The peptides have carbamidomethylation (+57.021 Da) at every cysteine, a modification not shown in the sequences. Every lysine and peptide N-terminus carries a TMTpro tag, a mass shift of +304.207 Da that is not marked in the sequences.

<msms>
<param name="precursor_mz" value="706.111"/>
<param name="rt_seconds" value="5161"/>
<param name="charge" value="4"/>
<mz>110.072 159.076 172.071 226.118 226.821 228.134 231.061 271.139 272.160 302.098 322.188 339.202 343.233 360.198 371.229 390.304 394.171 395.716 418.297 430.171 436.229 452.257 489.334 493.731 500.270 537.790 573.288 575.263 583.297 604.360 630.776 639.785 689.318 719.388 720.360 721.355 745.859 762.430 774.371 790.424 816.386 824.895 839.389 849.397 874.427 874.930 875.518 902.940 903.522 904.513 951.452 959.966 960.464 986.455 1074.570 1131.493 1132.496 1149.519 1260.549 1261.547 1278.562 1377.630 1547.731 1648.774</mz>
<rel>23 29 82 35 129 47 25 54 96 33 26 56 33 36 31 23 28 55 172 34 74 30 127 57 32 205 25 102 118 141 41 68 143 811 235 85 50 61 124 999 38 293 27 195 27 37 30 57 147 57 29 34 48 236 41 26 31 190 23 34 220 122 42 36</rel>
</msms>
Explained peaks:
- 110.072: Imm-H
- 159.076: int(TG)
- 172.071: int(NG)
- 228.134: int(LN)
- 231.061: int(DD)
- 271.139: int(NGV)
- 272.160: int(TGL)
- 302.098: int(ADD)
- 322.188: y2
- 371.229: int(VTGL)
- 390.304: a1
- 418.297: b1
- 430.171: int(EYH)
- 436.229: y3
- 489.334: b2
- 493.731: y7 2+
- 575.263: y8 2+
- 583.297: y4
- 604.360: b3
- 630.776: y9-H2O 2+
- 639.785: y9 2+
- 689.318: y10 2+
- 719.388: b4
- 720.360: y5
- 745.859: y11 2+
- 762.430: a5
- 774.371: y12 2+
- 790.424: b5
- 816.386: y13-NH3 2+
- 824.895: y13 2+
- 849.397: y6
- 874.427: y14 2+
- 874.930: y14 2+ isotope
- 902.940: y15 2+
- 951.452: y16-NH3 2+
- 959.966: y16 2+
- 960.464: y16 2+ isotope
- 986.455: y7
- 1074.570: b8
- 1132.496: y8-NH3
- 1149.519: y8
- 1260.549: y9-H2O
- 1261.547: y9-H2O isotope
- 1278.562: y9
- 1377.630: y10
- 1547.731: y12
- 1648.774: y13
Match: LADDALNGVTGLVEYHEHFNRF - 0.99
Formula: C121[13C]7H190N32[15N]2O38
Bond coverage: 20 of 21
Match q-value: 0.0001

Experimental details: Digested with trypsin. Spectrometer: Orbitrap Fusion Lumos.